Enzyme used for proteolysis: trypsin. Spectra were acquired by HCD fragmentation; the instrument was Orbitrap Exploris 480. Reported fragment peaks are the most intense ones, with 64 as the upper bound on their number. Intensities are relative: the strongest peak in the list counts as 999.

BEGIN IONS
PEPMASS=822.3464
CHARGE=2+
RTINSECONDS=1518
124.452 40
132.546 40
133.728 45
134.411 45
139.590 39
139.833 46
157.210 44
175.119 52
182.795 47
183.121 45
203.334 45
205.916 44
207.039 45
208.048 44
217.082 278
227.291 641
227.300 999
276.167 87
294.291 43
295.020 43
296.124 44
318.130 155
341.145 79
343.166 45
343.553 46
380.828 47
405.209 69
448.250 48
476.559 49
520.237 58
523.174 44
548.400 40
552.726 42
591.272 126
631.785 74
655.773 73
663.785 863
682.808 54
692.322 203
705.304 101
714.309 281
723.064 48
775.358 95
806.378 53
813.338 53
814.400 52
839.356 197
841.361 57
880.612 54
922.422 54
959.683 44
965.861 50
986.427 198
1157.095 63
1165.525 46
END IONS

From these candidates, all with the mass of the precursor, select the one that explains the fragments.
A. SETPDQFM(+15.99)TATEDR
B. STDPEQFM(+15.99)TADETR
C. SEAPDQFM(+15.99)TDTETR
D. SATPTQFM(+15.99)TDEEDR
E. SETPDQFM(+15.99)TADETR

Answer: E
b and y ions matched to peaks: 10 for A, 8 for B, 5 for C, 1 for D and 12 for E.

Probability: 99%
Ion assignments: y1 = 175.119, b2 = 217.082, y2 = 276.167, b3 = 318.130, int. PDQ = 341.145, y3 = 405.209, y4 = 520.237, y5 = 591.272, y11-CH4SO^2 = 631.785, y11^2 = 663.785, y6 = 692.322, y12-H2O^2 = 705.304, y12^2 = 714.309, y7-CH4SO = 775.358, prec-H2O^2 = 813.338, y7 = 839.356, y8-CH4SO = 922.422, y8 = 986.427